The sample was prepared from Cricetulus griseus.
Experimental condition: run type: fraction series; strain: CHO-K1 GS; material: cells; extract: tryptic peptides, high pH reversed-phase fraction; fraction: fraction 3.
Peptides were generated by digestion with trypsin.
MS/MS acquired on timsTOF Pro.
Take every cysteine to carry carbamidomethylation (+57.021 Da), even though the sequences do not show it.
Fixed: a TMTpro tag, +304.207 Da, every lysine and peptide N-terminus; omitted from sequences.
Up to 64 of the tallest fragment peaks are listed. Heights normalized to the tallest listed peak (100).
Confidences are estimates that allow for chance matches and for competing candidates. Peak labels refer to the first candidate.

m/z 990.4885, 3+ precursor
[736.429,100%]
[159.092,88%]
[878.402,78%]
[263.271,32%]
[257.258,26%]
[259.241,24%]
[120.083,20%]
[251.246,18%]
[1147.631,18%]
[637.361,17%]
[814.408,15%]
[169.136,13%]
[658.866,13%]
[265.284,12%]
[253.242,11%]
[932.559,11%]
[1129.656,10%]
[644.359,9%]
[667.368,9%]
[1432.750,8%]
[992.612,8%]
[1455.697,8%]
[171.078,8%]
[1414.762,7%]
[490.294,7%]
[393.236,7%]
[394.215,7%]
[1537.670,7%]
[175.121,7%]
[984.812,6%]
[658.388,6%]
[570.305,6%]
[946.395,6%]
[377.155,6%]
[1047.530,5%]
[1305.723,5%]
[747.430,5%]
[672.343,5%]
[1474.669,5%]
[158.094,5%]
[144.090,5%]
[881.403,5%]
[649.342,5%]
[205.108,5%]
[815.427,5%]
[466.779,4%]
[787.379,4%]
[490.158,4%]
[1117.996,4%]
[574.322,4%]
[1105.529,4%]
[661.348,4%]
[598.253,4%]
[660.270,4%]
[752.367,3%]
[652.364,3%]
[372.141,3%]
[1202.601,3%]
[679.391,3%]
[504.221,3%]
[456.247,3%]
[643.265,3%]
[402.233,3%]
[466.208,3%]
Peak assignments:
imm. F	120.083
y1-NH3	158.094
imm. W	159.092
y1	175.121
b2	490.294
b3	637.361
b4	736.429
y8-CH4SO	814.408
y8	878.402
b6	932.559
parent-NH3+++	984.812
y10	1105.529
b9	1147.631
y14	1537.670
Peptide matches:
* GQFVPVGGTWVEMDGNLPSGESM(+15.99)VR (fairly confident)
Formula: C123[13C]7H202N32[15N]2O41S2 | Calculated monoisotopic mass: 2968.4384 Da | Bond coverage: 9 of 24 | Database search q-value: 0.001